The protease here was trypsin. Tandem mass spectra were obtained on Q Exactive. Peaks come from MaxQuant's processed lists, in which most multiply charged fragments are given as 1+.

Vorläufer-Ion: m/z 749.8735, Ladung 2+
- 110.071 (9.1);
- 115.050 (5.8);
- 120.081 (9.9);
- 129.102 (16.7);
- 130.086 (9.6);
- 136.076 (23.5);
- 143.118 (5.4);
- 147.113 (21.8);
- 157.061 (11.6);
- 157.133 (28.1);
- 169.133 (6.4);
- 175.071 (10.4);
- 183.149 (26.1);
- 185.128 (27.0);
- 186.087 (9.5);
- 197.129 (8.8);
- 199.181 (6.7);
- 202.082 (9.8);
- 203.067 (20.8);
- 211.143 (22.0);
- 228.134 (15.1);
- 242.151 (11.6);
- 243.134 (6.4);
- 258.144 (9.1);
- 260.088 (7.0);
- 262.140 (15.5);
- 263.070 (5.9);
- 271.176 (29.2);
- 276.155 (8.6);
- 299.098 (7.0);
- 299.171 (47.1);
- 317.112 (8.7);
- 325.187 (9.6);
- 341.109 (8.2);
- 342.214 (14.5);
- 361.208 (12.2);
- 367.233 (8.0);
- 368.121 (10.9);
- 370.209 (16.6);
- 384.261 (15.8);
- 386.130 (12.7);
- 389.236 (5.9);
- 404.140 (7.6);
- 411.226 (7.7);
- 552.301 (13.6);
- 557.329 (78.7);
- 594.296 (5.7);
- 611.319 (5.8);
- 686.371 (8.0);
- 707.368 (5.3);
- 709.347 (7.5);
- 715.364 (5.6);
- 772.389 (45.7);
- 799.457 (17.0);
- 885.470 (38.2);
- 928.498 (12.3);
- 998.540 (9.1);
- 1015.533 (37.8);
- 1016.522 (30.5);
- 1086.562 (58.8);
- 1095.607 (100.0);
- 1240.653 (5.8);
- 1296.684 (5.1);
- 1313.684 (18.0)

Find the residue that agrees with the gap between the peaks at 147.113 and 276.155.
Measured gap 129.042 versus residue mass 129.043: a match to glutamate (E).

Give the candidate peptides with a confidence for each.
SDGGSPIIGYYIEK
How sure: 99%

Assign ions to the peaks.
* 129.102 = y1-H2O
* 130.086 = y1-NH3
* 136.076 = immonium Y
* 147.113 = y1
* 175.071 = a2
* 202.082 = internal GGS
* 203.067 = b2
* 258.144 = y2-H2O
* 260.088 = b3
* 276.155 = y2
* 299.098 = b4-H2O
* 317.112 = b4
* 386.130 = b5-H2O
* 389.236 = y3
* 404.140 = b5
* 552.301 = y4
* 709.347 = b8-H2O
* 715.364 = y5
* 772.389 = y6
* 885.470 = y7
* 1095.607 = y9
* 1296.684 = y12

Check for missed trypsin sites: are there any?
Missed sites: 0.

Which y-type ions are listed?
y1, y2, y3, y4, y5, y6, y7, y9 and y12.

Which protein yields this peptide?
Titin isoform X1 (ttn.1, A0AC58GHJ4), residues 9599 to 9612.